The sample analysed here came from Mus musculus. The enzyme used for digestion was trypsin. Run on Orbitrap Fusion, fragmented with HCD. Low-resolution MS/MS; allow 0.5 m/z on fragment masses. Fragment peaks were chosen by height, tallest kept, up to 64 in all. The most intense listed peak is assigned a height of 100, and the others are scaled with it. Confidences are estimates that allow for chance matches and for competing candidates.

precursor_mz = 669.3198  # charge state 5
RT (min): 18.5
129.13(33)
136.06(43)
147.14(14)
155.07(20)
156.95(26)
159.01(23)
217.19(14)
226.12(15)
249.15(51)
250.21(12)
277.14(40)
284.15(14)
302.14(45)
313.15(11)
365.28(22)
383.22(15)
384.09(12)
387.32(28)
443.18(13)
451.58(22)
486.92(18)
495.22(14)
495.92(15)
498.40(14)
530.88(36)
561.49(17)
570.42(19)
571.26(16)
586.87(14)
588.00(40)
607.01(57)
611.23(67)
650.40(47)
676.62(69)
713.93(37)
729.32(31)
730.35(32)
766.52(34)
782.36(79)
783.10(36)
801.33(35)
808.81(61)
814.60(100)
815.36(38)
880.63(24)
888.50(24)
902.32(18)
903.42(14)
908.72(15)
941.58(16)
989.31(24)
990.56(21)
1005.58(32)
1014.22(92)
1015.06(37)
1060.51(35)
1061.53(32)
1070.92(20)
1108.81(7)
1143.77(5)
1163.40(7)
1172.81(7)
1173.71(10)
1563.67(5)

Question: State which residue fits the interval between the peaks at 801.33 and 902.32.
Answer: Peak-to-peak difference 100.99; matches threonine (T), residue mass 101.05.

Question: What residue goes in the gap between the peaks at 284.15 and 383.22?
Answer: The observed gap, 99.07, agrees with the residue mass of valine (V), 99.07.

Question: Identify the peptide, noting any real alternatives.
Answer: KENSEVNTPGFLPNHDHSEQYEHNRVHK
Probability: 0.99

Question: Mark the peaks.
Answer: y(1)-H2O at 129.13, imm. Y at 136.06, y(1) at 147.14, y(2) at 284.15, y(3)-H2O at 365.28, y(3) at 383.22, y(16)^3 at 676.62, y(11)^2 or y(17)^3 at 713.93, y(19)^3 or y(12)^2 at 782.36, b(7) at 801.33, b(21)^3 at 808.81, y(20)^3 at 814.60, b(8) at 902.32, y(14)^2 at 908.72, y(16)^2 at 1014.22, y(17)^2 at 1070.92, y(18)^2 at 1143.77, y(19)-H2O^2 at 1163.40, y(19)^2 at 1172.81, y(12) at 1563.67

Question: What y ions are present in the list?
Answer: y1, y2, y3, y12, y14, y16, y17, y18, y19 and y20.